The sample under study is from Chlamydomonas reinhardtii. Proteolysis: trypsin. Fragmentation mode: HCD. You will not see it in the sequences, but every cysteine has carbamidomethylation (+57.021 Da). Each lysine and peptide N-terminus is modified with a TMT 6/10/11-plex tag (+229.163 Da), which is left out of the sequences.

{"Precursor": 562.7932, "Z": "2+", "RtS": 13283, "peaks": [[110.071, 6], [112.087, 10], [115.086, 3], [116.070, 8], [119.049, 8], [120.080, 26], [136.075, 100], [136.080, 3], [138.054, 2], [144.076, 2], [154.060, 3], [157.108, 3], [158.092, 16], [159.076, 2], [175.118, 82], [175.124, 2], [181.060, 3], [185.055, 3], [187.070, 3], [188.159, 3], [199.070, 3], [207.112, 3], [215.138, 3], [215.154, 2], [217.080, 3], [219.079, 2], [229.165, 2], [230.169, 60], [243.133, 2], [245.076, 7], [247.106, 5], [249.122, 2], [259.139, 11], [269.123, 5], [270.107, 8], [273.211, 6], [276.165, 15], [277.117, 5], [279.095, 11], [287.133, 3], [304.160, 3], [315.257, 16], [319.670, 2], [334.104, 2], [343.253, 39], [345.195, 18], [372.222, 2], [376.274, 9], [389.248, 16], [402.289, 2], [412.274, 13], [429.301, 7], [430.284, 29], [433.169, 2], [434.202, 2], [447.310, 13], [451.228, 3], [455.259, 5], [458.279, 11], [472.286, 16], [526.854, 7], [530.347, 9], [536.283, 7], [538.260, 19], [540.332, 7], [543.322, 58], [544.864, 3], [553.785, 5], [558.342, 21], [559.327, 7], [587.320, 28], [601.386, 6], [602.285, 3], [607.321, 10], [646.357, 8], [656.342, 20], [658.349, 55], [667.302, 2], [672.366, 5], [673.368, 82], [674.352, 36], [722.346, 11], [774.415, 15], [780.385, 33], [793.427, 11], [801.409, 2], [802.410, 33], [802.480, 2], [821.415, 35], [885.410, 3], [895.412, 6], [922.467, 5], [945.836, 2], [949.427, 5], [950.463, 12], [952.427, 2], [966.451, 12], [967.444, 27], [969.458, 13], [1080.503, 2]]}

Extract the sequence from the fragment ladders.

The neutral mass of the precursor (m/z 562.7932, 2+) is 1123.572 Da.

From a start of water plus a proton (19.018), the y ions read from the C-terminal end:
y1 175.118: +156.100 = R
y2 304.160: +129.042 = E
y3 451.228: +147.068 = F
y4 538.260: +87.032 = S
y5 667.302: +129.042 = E
y6 780.385: +113.083 = L/I
From the final y ion to the full peptide (MH+): 344.19 = D with the terminal +229.16

b ions read from the N-terminal end; the starting point is a proton (1.007):
b1 345.195: +344.188 = D with the terminal +229.16
b2 458.279: +113.084 = L/I
b3 587.320: +129.041 = E
b4 674.352: +87.032 = S
b5 821.415: +147.063 = F
b6 950.463: +129.048 = E
MH+ - H2O - last b ion: 156.11 = R

The matching peptide is DLESFER; 1123.571 Da is its calculated mass. The ladders do not distinguish L from I.

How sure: confident
Labelled peaks: y1 (175.12); y2 (304.16); y3 (451.23); y4 (538.26); y5 (667.30); y6 (780.39); b1 (345.20); b2 (458.28); b3 (587.32); b4 (674.35); b5 (821.42); b6 (950.46); y1-18 (157.11); y1-17 (158.09); y2-17 (287.13); y3-17 (434.20); b4-18 (656.34); a2 (430.28); a3 (559.33); a4 (646.36); a5 (793.43); a6 (922.47); prec-18^2 (553.79); imm(R-17) (112.09); imm(F) (120.08); whole tag (230.17)
Further peaks fit a co-eluting peptide: ISQDEYDAM(ox)ITR (3+, m/z 562.95): y2 (276.17); y3 (389.25); y4 (536.28); b3 (558.34); y5 (607.32); b4 (673.37); y6 (722.35); b5 (802.41); y7 (885.41); b7 (1080.50)